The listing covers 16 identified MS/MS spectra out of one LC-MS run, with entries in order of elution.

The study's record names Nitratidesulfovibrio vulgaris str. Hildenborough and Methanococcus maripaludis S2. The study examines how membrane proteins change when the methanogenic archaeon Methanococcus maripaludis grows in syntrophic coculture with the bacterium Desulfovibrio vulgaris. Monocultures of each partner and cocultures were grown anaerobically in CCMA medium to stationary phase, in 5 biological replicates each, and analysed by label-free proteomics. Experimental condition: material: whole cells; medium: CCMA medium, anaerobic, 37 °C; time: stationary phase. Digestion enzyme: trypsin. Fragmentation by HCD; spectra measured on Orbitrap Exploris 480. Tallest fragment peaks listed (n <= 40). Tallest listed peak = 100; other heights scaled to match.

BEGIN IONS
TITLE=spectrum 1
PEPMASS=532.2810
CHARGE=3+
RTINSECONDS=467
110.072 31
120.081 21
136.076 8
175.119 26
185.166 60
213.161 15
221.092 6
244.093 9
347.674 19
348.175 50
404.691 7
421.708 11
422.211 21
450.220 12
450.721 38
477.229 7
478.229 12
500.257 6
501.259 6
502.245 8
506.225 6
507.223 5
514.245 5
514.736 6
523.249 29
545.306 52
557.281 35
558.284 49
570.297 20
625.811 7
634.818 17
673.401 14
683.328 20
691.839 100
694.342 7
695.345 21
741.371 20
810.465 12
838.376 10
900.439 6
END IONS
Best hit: LVNEAEEHKPTTAR (99%)
Mods: none | Order taken from the database: A5-E7, P10-A13
Peak labels: {"y12++": 691.839, "a2": 185.166, "y5": 545.306, "immonium H": 110.072, "y1": 175.119, "y12-NH3++": 683.328, "y10++": 570.297, "y13++": 741.371, "y11++": 634.818, "b2": 213.161, "y6": 673.401, "y7": 810.465, "NE internal": 244.093, "y11-H2O++": 625.811}

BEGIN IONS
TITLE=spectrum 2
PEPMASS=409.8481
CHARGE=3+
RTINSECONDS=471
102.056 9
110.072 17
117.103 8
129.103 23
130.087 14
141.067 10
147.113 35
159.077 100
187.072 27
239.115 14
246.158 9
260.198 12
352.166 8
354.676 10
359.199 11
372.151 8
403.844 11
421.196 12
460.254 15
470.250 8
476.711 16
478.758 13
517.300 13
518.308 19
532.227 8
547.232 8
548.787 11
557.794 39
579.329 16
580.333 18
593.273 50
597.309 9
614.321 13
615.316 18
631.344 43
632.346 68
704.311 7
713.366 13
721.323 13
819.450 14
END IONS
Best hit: QEEDEHLRGD (90%)
Mods: none | Order taken from the database: Q1-E3, D4-E5, L7-D10
Peak labels: {"immonium H": 110.072, "y8-H2O++": 476.711, "y4": 460.254, "y7++": 421.196, "precursor-H2O+++": 403.844, "y6-H2O++": 354.676, "y5": 597.309, "immonium E": 102.056}

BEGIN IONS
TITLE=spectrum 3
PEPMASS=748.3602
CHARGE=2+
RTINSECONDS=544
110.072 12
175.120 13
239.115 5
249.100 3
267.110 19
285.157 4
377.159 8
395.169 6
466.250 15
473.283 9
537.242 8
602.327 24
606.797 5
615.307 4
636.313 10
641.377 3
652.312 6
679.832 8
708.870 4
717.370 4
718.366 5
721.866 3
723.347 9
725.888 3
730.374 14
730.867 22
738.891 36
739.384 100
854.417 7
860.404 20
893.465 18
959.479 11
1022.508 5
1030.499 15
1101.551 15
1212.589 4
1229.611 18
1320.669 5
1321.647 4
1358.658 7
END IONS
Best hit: HEQAAVHAADGYAR (99%)
Mods: none | Order taken from the database: A9-D10, G11-A13
Peak labels: {"y8": 860.404, "b2": 267.110, "y12": 1229.611, "y4": 466.250, "y11": 1101.551, "y10": 1030.499, "y1": 175.120, "immonium H": 110.072, "y9": 959.479, "b6": 636.313, "y7": 723.347, "b5": 537.242, "y13++": 679.832, "b3-H2O": 377.159, "y13": 1358.658, "b3": 395.169, "y6": 652.312, "a2": 239.115, "y12-NH3++": 606.797, "y12++": 615.307, "y12-NH3": 1212.589, "b2-H2O": 249.100}
Probably mixed in: QGVVTRHDELANR (2+, m/z 747.90): b3 285.157, y4 473.283, y5 602.327, b6 641.377, y7 854.417, b8 893.465, b9 1022.508, b12 1320.669

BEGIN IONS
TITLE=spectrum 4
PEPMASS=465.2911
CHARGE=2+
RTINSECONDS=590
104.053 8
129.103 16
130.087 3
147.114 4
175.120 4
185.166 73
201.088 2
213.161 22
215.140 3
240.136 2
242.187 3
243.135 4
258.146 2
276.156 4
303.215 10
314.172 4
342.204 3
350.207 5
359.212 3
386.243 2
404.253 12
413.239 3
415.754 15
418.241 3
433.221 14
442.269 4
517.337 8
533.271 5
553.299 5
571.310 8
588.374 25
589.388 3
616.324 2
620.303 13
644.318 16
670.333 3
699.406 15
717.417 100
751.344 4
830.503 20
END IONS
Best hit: VIEAIKEK (99%)
Mods: none | Order taken from the database: none
Peak labels: {"y6": 717.417, "a2": 185.166, "y5": 588.374, "b2": 213.161, "y7": 830.503, "y1-H2O": 129.103, "y6-H2O": 699.406, "y7++": 415.754, "y3": 404.253, "y4": 517.337, "y6-H2O++": 350.207, "IEA internal": 314.172, "y2": 276.156, "IE internal": 243.135, "EAIK internal": 442.269, "y1": 147.114, "b3": 342.204, "IK internal": 242.187, "y6++": 359.212, "y1-NH3": 130.087, "b4": 413.239, "IE-CO internal": 215.140, "y2-H2O": 258.146, "EA internal": 201.088, "y3-H2O": 386.243}
Probably mixed in: RFEPNMSDDKR (3+, m/z 465.56): y1 175.120, y2 303.215, y3 418.241, b3 433.221, y4 533.271, y5 620.303, b5 644.318, y6 751.344

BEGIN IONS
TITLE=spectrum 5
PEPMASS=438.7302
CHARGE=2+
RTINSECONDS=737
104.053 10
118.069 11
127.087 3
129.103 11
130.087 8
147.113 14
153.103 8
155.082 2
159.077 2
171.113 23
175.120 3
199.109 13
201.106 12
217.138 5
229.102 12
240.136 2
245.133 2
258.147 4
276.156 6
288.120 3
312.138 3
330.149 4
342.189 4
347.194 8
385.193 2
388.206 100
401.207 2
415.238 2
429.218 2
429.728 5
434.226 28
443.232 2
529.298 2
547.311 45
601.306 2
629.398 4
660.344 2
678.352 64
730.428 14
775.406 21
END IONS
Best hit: TPMISAEK (99%)
Mods: none | Order taken from the database: none
Peak labels: {"y7++": 388.206, "y6": 678.352, "y5": 547.311, "y4": 434.226, "a2": 171.113, "y7": 775.406, "y1": 147.113, "b2": 199.109, "PM internal": 229.102, "PM-CO internal": 201.106, "y1-H2O": 129.103, "immonium M": 104.053, "y3": 347.194, "y1-NH3": 130.087, "y2": 276.156, "MI-CO internal": 217.138, "precursor-H2O++": 429.728, "b3": 330.149, "PMI internal": 342.189, "y2-H2O": 258.147, "b3-H2O": 312.138, "SAE internal": 288.120, "MI internal": 245.133, "b4": 443.232, "ISAE internal": 401.207, "b6": 601.306, "SA internal": 159.077, "PMIS internal": 429.218, "y6-H2O": 660.344, "a4": 415.238, "y5-H2O": 529.298}

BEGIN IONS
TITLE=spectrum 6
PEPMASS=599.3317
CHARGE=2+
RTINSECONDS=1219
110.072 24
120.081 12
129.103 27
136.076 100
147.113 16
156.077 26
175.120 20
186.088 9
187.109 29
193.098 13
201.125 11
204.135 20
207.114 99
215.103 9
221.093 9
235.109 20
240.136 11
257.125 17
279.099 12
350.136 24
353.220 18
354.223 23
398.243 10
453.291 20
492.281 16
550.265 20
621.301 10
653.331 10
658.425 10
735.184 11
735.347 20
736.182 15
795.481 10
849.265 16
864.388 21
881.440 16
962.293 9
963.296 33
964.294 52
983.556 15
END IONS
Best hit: DVSTHLVEIGK (99%)
Mods: none | Order taken from the database: D1-V2, S3-T4, H5-L6, V7-E8
Peak labels: {"a2": 187.109, "y1-H2O": 129.103, "immonium H": 110.072, "y2": 204.135, "y9++": 492.281, "b8": 881.440, "y1": 147.113, "y9": 983.556, "y7": 795.481, "b6": 653.331, "y7++": 398.243, "b2": 215.103}

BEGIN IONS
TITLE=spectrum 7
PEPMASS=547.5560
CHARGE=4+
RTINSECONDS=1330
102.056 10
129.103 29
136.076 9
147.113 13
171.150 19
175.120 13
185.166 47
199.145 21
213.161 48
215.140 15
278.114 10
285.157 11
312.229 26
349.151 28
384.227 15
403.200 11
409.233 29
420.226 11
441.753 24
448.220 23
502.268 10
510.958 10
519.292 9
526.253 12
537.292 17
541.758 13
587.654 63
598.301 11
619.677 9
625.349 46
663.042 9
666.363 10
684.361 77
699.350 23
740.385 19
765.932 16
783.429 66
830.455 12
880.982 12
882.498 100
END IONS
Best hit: EAILTEAKEEASKKEQAIAK (90%)
Mods: none | Order taken from the database: E1-A2, A7-K8, E9-A19
Peak labels: {"y16+++": 587.654, "y17+++": 625.349, "y1-H2O": 129.103, "y14++": 765.932, "QAIA internal": 384.227, "y1": 147.113, "y16++": 880.982, "y15++": 830.455, "b8-NH3++": 420.226, "y14+++": 510.958, "y12++": 666.363, "a1": 102.056, "y18+++": 663.042}
Probably mixed in: LVVVFQPHR (2+, m/z 547.83): y1 175.120, b2 213.161, b3 312.229, y3 409.233, y4 537.292, y5 684.361, y6 783.429, y7 882.498

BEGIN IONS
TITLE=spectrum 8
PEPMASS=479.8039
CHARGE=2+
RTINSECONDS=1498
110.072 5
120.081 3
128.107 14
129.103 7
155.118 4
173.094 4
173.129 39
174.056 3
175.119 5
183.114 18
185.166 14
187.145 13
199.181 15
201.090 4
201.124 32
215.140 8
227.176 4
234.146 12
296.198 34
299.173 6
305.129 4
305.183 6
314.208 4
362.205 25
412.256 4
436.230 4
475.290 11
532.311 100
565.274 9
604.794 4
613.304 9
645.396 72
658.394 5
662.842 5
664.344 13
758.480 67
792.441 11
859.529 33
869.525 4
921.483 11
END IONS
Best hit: VTLIGIGASK (99%)
Mods: none | Order taken from the database: S9-K10
Peak labels: {"y6": 532.311, "y7": 645.396, "y8": 758.480, "a2": 173.129, "b3-H2O": 296.198, "y9": 859.529, "b2": 201.124, "y4": 362.205, "b2-H2O": 183.114, "LI-CO internal": 199.181, "TL-CO internal": 187.145, "y2": 234.146, "y5": 475.290, "TL internal": 215.140, "y1-H2O": 129.103, "y3": 305.183, "GIGA internal": 299.173, "b3": 314.208, "LI internal": 227.176}

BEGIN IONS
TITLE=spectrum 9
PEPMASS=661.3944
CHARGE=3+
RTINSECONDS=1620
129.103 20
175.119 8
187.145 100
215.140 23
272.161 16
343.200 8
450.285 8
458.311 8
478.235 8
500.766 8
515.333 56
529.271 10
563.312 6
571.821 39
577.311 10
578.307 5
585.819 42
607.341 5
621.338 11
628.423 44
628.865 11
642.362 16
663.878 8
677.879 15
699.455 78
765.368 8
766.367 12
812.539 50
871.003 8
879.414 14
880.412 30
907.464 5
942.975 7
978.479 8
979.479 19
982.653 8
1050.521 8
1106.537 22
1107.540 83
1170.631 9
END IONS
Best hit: KLAHSGKYDGIIALGAVIR (99%)
Mods: none | Order taken from the database: K1-L2, A3-H4, S5-D9, G10-I11, A16-I18
Peak labels: {"y7": 699.455, "y5": 515.333, "y8": 812.539, "y6": 628.423, "b11++": 585.819, "b12++": 642.362, "b13++": 677.879, "b6-NH3": 577.311, "b11": 1170.631, "y10": 982.653, "y17++": 871.003, "b4": 450.285, "y4": 458.311, "y1": 175.119, "b9++": 500.766}

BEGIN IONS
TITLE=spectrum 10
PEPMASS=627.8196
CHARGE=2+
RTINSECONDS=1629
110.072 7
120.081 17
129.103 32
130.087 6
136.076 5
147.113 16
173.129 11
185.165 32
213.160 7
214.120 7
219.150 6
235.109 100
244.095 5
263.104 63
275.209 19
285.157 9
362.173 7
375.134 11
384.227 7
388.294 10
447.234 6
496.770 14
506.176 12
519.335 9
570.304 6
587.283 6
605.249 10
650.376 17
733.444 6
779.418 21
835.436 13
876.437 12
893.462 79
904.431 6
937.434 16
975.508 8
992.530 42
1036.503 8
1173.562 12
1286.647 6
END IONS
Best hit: DFVNEMMIKK (99%)
Mods: none | Order taken from the database: none
Peak labels: {"a2": 235.109, "y7": 893.462, "b2": 263.104, "y8": 992.530, "y1-H2O": 129.103, "y6": 779.418, "y2": 275.209, "y5": 650.376, "immonium F": 120.081, "y1": 147.113, "y8++": 496.770, "y7-NH3": 876.437, "NEMM internal": 506.176, "NEM internal": 375.134, "y3": 388.294, "y4": 519.335, "y8-NH3": 975.508, "b3": 362.173, "VN internal": 214.120, "y9++": 570.304, "y7++": 447.234, "y1-NH3": 130.087, "NE internal": 244.095}
Probably mixed in: LVGGVAVIHVGAATETEMK (3+, m/z 628.01): b2 213.160, y9 937.434, y10 1036.503, y11 1173.562, y12 1286.647

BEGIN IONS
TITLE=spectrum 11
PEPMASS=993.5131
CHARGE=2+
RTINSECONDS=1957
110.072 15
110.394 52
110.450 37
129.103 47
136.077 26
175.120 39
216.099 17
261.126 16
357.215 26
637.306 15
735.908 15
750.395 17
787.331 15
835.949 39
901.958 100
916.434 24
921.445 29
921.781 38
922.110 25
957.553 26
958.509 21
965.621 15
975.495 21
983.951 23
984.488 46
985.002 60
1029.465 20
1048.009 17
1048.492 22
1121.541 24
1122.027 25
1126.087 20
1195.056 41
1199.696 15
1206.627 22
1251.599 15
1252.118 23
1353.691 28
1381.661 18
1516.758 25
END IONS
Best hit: WEAERDLEGQLLGGSGLR (90%)
Mods: none | Order taken from the database: W1-E2, A3-E4, R5-E8, G9-L17
Peak labels: {"precursor-NH3++": 985.002, "y1": 175.120, "y16++": 835.949, "y10": 957.553, "b8": 1029.465, "y14++": 735.908}

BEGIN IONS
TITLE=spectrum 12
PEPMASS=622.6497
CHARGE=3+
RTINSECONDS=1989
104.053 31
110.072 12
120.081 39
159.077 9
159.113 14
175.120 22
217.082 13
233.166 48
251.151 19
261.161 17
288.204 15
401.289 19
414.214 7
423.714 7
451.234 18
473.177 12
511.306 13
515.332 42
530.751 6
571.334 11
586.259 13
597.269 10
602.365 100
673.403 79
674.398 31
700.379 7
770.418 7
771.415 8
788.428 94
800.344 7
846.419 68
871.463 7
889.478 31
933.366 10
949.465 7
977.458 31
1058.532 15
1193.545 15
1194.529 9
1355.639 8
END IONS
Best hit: FILHYGDMTDASNLIR (99%)
Mods: none | Order taken from the database: F1-I2, L3-H4, Y5-D7
Peak labels: {"y5": 602.365, "y7": 788.428, "y6": 673.403, "b7": 846.419, "a2": 233.166, "y4": 515.332, "immonium F": 120.081, "immonium M": 104.053, "b8": 977.458, "y8": 889.478, "y1": 175.120, "LH internal": 251.151, "y3": 401.289, "b2": 261.161, "y2": 288.204, "b10": 1193.545, "b4": 511.306, "TD internal": 217.082, "immonium H": 110.072, "HYGD internal": 473.177, "b10++": 597.269, "AS internal": 159.077, "y12": 1355.639, "b7++": 423.714, "LHY internal": 414.214, "a8": 949.465, "y8-H2O": 871.463, "y7-H2O": 770.418, "b9-H2O++": 530.751}

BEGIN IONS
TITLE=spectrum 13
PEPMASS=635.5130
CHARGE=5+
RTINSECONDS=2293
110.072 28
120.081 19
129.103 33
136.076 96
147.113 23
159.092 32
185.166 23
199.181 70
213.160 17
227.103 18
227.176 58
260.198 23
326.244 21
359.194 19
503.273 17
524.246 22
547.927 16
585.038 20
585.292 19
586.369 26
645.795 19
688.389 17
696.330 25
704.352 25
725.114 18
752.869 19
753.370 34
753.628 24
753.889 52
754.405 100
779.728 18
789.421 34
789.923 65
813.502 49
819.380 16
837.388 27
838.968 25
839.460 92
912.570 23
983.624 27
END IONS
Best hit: YDGRPFTPEWIVAHLTAGDSGTSHMQTAK (90%)
Mods: none | Order taken from the database: Y1-T7, P8-E9, W10-A13, L15-T16, A17-D19, S20-A28
Peak labels: {"immonium Y": 136.076, "y15++ isotope": 753.370, "y1-H2O": 129.103, "immonium W": 159.092, "immonium H": 110.072, "b7": 837.388, "y20+++": 704.352, "y1": 147.113, "y10++": 524.246, "immonium F": 120.081, "y13++": 645.795, "y15++": 752.869, "y22+++": 779.728, "y16+++": 547.927, "b7-H2O": 819.380}

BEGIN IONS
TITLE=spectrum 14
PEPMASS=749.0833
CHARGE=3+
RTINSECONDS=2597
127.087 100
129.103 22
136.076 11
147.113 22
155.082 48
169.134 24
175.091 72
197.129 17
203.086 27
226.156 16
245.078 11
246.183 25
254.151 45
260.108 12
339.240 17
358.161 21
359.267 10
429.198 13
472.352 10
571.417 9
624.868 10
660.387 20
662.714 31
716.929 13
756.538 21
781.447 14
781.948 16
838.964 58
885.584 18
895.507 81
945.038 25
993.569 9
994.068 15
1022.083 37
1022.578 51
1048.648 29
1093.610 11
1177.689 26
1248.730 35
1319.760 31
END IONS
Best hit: AMGPVIDELAAEYEGKVLIVK (99%)
Mods: none | Order taken from the database: A1-M2, G15-K16
Peak labels: {"GP-CO internal": 127.087, "y16++": 895.507, "a2": 175.091, "y15++": 838.964, "y19++ isotope": 1022.578, "GP internal": 155.082, "GPV internal": 254.151, "y19++": 1022.083, "y11": 1248.730, "y18+++": 662.714, "y12": 1319.760, "y9": 1048.648, "b2": 203.086, "y10": 1177.689, "y2": 246.183, "y17++": 945.038, "PV-CO internal": 169.134, "y1-H2O": 129.103, "y1": 147.113, "IDE internal": 358.161, "y7": 756.538, "y12++": 660.387, "y8": 885.584, "PV internal": 197.129, "y14++ isotope": 781.948, "y18++ isotope": 994.068, "y14++": 781.447, "y13++": 716.929, "DELA internal": 429.198, "b3": 260.108, "immonium Y": 136.076, "DE internal": 245.078, "y4": 472.352, "y3": 359.267, "y11++": 624.868, "y18++": 993.569, "y5": 571.417}

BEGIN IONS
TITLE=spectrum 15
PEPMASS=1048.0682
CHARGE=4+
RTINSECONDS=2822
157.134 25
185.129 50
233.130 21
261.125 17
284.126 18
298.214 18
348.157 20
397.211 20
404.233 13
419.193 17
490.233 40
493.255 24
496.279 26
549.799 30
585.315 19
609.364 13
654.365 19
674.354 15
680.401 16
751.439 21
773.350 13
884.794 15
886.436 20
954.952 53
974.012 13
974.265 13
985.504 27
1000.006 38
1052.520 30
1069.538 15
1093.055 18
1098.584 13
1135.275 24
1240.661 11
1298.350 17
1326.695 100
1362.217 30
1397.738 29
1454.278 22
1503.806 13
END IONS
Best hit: ALLPYSAAPADIVIAAPSGILWPGKYDITATPLHDADWAK (90%)
Mods: none | Order taken from the database: A1-L2, P4-I12, P17-L21, P23-T31, P32-D37, W38-K40
Peak labels: {"y24++": 1326.695, "b2": 185.129, "PYSAA internal": 490.233, "y18++": 1000.006, "y9": 1052.520, "y25++": 1362.217, "y26++": 1397.738, "PADIV internal": 496.279, "a2": 157.134, "y27++": 1454.278, "PY-CO internal": 233.130, "PADI internal": 397.211, "PYS internal": 348.157, "PSGILW internal": 654.365, "PAD internal": 284.126, "b3": 298.214, "y19++": 1093.055, "PYSA internal": 419.193, "PY internal": 261.125, "y24+++": 884.794, "PGKYDI internal": 674.354, "y28++": 1503.806, "PADIVI internal": 609.364, "y3": 404.233}

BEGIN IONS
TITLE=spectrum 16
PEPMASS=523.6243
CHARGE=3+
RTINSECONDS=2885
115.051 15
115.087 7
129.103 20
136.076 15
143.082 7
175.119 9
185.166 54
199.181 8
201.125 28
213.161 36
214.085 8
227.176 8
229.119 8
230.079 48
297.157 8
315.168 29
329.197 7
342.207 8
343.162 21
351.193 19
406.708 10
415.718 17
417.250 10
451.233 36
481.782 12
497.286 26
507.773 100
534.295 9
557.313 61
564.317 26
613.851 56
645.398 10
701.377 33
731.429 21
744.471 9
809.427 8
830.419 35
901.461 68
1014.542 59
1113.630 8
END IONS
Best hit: GGDILVLAEHFLER (99%)
Mods: none | Order taken from the database: L12-E13
Peak labels: {"y8++": 507.773, "y7": 901.461, "y9++": 557.313, "y8": 1014.542, "y10++": 613.851, "LV-CO internal": 185.166, "b3": 230.079, "y7++": 451.233, "LV internal": 213.161, "y6": 830.419, "y5": 701.377, "a4": 315.168, "DI-CO internal": 201.125, "y4": 564.317, "b4": 343.162, "y5++": 351.193, "y6++": 415.718, "b2": 115.051, "y3": 417.250, "y6-H2O++": 406.708, "y1": 175.119, "DI internal": 229.119, "IL-CO internal": 199.181, "DIL internal": 342.207, "IL internal": 227.176}